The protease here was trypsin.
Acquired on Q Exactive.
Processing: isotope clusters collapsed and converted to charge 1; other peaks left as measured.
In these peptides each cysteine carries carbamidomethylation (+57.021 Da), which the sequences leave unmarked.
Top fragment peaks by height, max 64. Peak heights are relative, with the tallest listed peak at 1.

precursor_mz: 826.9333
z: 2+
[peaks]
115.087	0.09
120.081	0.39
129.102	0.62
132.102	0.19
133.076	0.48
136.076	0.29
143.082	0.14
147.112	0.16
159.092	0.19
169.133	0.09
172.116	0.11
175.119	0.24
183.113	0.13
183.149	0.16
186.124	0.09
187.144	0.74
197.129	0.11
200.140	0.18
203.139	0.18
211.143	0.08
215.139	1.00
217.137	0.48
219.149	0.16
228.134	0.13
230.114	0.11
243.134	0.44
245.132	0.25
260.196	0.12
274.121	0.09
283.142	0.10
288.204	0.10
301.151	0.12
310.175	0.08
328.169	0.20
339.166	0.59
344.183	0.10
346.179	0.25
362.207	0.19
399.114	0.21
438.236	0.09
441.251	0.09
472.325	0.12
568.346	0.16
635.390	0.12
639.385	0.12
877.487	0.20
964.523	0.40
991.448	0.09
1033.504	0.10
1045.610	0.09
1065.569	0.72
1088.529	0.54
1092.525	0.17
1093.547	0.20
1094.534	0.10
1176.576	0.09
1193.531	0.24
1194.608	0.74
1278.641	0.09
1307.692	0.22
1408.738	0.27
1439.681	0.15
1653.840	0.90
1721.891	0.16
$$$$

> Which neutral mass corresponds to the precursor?
(m/z − 1.00728) × 2 = 1651.852 Da.

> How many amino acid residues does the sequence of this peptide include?
It has 14 residues.

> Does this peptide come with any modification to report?
No, none.

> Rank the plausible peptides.
MLTLETSNQYALIR (99%)

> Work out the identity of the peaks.
175.119 is y1; 288.204 is y2; 472.325 is y4; 635.390 is y5; 877.487 is y7; 964.523 is y8; 1065.569 is y9; 1194.608 is y10; 1307.692 is y11; 1408.738 is y12; 245.132 is b2; 346.179 is b3; 328.169 is b3-H2O; 441.251 is b4-H2O; 217.137 is a2; 344.183 is int. TLE; 136.076 is imm. Y

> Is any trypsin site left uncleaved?
The peptide contains none.

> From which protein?
Alpha-mannosidase (NEMVEDRAFT_v1g244860, A7SFA1), residues 881 to 894.

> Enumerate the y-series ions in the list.
y1, y2, y4, y5, y7, y8, y9, y10, y11 and y12.

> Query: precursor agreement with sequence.
A theoretical m/z of 826.9374 puts the error at -5.0 ppm.